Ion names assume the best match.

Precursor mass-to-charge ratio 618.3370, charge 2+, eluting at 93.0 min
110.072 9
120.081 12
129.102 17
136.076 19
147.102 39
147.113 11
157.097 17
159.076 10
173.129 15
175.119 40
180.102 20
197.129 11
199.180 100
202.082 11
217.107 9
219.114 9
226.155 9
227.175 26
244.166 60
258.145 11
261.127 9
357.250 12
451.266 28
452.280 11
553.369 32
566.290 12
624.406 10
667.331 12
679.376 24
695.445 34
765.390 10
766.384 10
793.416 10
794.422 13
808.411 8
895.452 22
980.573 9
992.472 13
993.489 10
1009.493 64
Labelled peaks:
a2	199.18
y8	1009.49
y1	175.12
y3	451.27
b2	227.18
y5	679.38
y7	895.45
immonium Y	136.08
y8-NH3	992.47
y4	566.29
int. NS	202.08
y6	808.41
First choice: LINSELDYIR
Probability correct: 0.99
Mods: none
Elemental formula: C55H90N14O18
Calculated monoisotopic mass: 1234.6558 Da
Error: +3.0 ppm
Bonds covered: 7 of 9
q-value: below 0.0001
Protein's organism: Chlamydomonas reinhardtii
Observed mass: 1234.659 Da
Order not fixed by the main ion series: Y8-I9

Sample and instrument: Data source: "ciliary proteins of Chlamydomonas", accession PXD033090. Organism(s): Chlamydomonas reinhardtii. The sample: strain: 21gr (CC-1690, mt+); genotype: wild type; material: cilia. For digestion, trypsin was used. Instrument = Q Exactive HF; fragmentation = HCD.